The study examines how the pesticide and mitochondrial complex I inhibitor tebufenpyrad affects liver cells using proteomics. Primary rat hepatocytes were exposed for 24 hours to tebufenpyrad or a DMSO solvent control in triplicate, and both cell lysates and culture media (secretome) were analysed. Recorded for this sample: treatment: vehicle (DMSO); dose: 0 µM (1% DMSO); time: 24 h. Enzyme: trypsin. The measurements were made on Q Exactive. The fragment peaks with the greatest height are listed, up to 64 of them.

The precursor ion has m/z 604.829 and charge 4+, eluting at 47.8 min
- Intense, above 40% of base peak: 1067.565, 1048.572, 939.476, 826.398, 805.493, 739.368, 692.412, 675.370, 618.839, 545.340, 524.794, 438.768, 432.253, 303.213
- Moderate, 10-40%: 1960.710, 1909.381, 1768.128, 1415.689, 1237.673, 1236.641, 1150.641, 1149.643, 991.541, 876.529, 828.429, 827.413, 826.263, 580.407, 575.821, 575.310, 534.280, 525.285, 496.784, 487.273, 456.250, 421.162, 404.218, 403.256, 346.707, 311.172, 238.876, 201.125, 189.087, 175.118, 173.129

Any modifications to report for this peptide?
Yes, the peptide is modified: deamidation on N14.

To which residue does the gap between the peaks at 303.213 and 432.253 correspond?
The gap comes to 129.040. The residue that fits is glutamate (E), residue mass 129.043.

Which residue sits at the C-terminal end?
Arginine, written R.

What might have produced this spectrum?
LSQPRDEIQISTGN[Deamidated]ALFIEKR - 99%

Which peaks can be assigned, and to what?
a2+ = 173.129, y1+ = 175.118, internal ST = 189.087, b2+ = 201.125, y2+ = 303.213, b3-H2O+ = 311.172, y5++ = 346.707, y6++ = 403.256, y3+ = 432.253, y7++ = 438.768, y8-H2O++ = 487.273, y9++ = 524.794, b9++ = 534.280, y4+ = 545.340, y10++ = 575.310, y11++ = 618.839, y12++ = 675.370, y5+ = 692.412, internal PRDEIQ = 739.368, y6+ = 805.493, b7+ = 826.398, y7+ = 876.529, b8+ = 939.476, y8+ = 991.541, y9+ = 1048.572, b9+ = 1067.565, y10+ = 1149.643, y10+ isotope = 1150.641, y11+ = 1236.641

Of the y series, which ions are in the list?
y1, y2, y3, y4, y5, y6, y7, y8, y9, y10, y11 and y12.